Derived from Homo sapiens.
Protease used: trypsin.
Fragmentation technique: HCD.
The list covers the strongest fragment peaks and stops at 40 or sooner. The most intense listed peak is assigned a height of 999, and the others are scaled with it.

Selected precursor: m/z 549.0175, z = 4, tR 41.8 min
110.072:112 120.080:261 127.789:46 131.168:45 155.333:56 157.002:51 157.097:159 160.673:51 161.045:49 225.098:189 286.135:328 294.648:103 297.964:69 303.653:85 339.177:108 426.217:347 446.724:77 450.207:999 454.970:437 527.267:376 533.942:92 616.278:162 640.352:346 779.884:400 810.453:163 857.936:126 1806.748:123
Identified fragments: 426.217 = y4, 527.267 = y5 +T, 640.352 = y6 +L, 810.453 = y8 +GL, 779.884 = y15 2+, 225.098 = b2 +HS, 450.207 = b4 +PQ, 616.278 = b6-H2O, 110.072 = imm(H), 120.080 = imm(F)
Putative peptide: HSPQPSPSSSFNEGLLTGGHR selected as M+1, probability 0.90
PTMs: none
Elemental formula: C93H142N30O32
Calculated mass: 2191.0406 Da
Share of listed intensity explained: 63%
Bonds covered: 7 of 20
Protein match: Angiomotin-like protein 2 (AMOTL2, Q9Y2J4)
Position in protein: 601-621